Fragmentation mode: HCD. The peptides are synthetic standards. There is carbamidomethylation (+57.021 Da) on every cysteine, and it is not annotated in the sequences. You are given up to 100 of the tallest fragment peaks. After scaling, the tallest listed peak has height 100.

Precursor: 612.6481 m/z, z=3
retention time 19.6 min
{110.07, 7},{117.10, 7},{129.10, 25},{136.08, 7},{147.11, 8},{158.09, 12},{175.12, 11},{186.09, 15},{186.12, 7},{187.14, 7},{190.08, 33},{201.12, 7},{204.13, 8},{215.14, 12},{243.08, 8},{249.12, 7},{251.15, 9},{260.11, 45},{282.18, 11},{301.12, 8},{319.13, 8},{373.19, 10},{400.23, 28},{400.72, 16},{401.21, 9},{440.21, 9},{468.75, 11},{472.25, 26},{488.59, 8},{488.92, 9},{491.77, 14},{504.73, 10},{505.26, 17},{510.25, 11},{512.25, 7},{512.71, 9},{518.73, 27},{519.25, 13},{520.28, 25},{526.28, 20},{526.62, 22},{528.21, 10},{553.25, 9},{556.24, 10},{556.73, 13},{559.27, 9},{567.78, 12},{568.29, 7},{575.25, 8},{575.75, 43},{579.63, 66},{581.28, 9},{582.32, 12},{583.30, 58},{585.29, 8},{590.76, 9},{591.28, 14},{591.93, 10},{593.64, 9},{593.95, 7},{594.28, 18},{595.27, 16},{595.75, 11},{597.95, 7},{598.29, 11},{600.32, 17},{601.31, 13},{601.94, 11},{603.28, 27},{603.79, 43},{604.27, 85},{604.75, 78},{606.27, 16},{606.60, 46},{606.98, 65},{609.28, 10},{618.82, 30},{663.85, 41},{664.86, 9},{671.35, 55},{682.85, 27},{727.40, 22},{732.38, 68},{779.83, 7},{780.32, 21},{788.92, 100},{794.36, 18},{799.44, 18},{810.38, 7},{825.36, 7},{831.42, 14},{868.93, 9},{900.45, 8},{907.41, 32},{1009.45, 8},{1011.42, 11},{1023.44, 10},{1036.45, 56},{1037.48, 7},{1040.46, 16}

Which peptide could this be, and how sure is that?
VCLHYNLHKAQPAER
Reliability: 0.99

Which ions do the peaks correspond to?
m/z 110.07: imm H
m/z 136.08: imm Y
m/z 158.09: y1-NH3
m/z 175.12: y1
m/z 260.11: b2
m/z 373.19: b3
m/z 400.23: y7^2
m/z 468.75: y8^2
m/z 472.25: y4
m/z 488.59: y12^3
m/z 488.92: y12^3 iso1
m/z 510.25: b4
m/z 519.25: b8^2
m/z 526.28: y13^3
m/z 526.62: y13^3 iso1
m/z 579.63: y14^3
m/z 582.32: y10^2
m/z 583.30: b9^2
m/z 600.32: y5
m/z 606.98: precursor-NH3^3
m/z 618.82: b10^2
m/z 663.85: y11^2
m/z 671.35: y6
m/z 682.85: b11^2
m/z 732.38: y12^2
m/z 788.92: y13^2
m/z 799.44: y7
m/z 831.42: b14^2
m/z 868.93: y14^2
m/z 900.45: b7